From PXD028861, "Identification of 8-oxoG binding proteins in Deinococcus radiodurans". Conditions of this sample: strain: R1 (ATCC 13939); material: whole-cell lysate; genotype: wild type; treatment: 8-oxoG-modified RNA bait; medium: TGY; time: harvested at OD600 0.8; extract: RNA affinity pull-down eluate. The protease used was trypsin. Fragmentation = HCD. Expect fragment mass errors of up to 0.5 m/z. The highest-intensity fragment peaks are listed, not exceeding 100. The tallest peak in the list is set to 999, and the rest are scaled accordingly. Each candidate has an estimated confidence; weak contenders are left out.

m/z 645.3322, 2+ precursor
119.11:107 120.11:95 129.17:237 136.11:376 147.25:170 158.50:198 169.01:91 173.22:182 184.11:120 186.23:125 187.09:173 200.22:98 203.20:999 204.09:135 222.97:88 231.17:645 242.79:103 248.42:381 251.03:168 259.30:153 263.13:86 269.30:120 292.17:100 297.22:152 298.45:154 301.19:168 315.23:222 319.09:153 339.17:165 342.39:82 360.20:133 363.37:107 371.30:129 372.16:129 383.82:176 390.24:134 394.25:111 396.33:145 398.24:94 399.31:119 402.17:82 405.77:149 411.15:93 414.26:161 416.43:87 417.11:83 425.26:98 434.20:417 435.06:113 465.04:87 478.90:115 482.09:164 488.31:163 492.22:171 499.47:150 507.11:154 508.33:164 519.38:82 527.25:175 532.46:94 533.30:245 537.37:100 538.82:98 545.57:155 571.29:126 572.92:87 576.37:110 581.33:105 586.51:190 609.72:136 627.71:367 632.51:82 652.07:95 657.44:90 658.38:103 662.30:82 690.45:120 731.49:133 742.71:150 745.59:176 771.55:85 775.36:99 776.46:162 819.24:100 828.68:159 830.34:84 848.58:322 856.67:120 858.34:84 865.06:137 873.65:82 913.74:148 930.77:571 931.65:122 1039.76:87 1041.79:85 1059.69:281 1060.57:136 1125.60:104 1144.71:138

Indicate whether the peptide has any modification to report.
Nope.

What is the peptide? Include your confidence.
TEEGQVIVADTK
Reliability: high

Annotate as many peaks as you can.
mz,ion
129.17,y(1)-H2O
147.25,y(1)
203.20,a(2)
231.17,b(2)
248.42,y(2)
342.39,b(3)-H2O
360.20,b(3)
363.37,y(3)
399.31,b(4)-H2O
434.20,y(4)
435.06,y(4) 13C
527.25,b(5)-H2O
533.30,y(5)
745.59,y(7)
856.67,b(8) or y(8)-NH3
873.65,y(8)
930.77,y(9)
931.65,y(9) 13C
1059.69,y(10)
1060.57,y(10) 13C
1125.60,b(11)-H2O

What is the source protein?
Restriction endonuclease (DR_B0144, Q9RZI4), residues 344 to 355.

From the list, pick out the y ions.
y1, y2, y3, y4, y5, y7, y8, y9 and y10.

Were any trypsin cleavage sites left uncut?
No missed sites.

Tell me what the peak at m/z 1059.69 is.
The peak at m/z 1059.69 is y(10): the last 10 residues (EGQVIVADTK), charge 1+.